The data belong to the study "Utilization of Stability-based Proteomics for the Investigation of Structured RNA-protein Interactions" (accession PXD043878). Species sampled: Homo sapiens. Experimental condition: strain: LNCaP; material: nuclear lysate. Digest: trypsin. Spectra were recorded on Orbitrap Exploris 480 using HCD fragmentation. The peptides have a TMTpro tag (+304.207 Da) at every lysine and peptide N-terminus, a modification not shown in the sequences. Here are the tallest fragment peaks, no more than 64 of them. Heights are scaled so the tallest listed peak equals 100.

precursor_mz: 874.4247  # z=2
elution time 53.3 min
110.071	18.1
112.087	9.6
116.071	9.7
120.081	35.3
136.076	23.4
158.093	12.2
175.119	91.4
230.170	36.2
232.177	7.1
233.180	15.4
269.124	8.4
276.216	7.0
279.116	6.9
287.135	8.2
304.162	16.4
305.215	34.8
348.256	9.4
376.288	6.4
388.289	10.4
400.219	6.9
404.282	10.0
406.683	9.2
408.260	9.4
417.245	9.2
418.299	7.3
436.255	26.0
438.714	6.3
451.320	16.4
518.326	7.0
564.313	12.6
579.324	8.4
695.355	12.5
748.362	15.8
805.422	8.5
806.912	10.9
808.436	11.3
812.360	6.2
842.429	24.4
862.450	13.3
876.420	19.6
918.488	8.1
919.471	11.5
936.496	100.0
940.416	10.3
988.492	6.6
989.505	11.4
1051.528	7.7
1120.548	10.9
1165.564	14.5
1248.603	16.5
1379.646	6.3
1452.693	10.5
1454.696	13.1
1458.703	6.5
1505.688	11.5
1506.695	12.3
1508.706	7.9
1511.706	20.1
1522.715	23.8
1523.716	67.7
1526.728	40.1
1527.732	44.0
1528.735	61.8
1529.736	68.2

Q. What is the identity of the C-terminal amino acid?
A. R, arginine.

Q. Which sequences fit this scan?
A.
* MM[+15.9949]NDQLMFLER, 0.95

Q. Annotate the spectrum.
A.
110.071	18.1 [?]
112.087	9.6 [immonium R-NH3]
116.071	9.7 [?]
120.081	35.3 [immonium F]
136.076	23.4 [?]
158.093	12.2 [y1-NH3]
175.119	91.4 [y1]
230.170	36.2 [?]
232.177	7.1 [?]
233.180	15.4 [?]
269.124	8.4 [?]
276.216	7.0 [?]
279.116	6.9 [?]
287.135	8.2 [y2-NH3]
304.162	16.4 [y2]
305.215	34.8 [intact tag]
348.256	9.4 [?]
376.288	6.4 [?]
388.289	10.4 [?]
400.219	6.9 [y3-NH3]
404.282	10.0 [?]
406.683	9.2 [?]
408.260	9.4 [a1]
417.245	9.2 [y3]
418.299	7.3 [?]
436.255	26.0 [b1]
438.714	6.3 [?]
451.320	16.4 [?]
518.326	7.0 [?]
564.313	12.6 [y4]
579.324	8.4 [?]
695.355	12.5 [y5]
748.362	15.8 [b4-CH4SO]
805.422	8.5 [?]
806.912	10.9 [?]
808.436	11.3 [y6]
812.360	6.2 [b4]
842.429	24.4 [prec-CH4SO++]
862.450	13.3 [?]
876.420	19.6 [b5-CH4SO]
918.488	8.1 [y7-H2O]
919.471	11.5 [y7-NH3]
936.496	100.0 [y7]
940.416	10.3 [b5]
988.492	6.6 [?]
989.505	11.4 [b6-CH4SO]
1051.528	7.7 [y8]
1120.548	10.9 [b7-CH4SO]
1165.564	14.5 [y9]
1248.603	16.5 [y10-CH4SO]
1379.646	6.3 [?]
1452.693	10.5 [?]
1454.696	13.1 [?]
1458.703	6.5 [?]
1505.688	11.5 [?]
1506.695	12.3 [?]
1508.706	7.9 [?]
1511.706	20.1 [?]
1522.715	23.8 [?]
1523.716	67.7 [?]
1526.728	40.1 [?]
1527.732	44.0 [?]
1528.735	61.8 [?]
1529.736	68.2 [?]

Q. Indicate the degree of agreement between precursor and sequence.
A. Theoretical m/z = 874.4287, thus error = -4.5 ppm.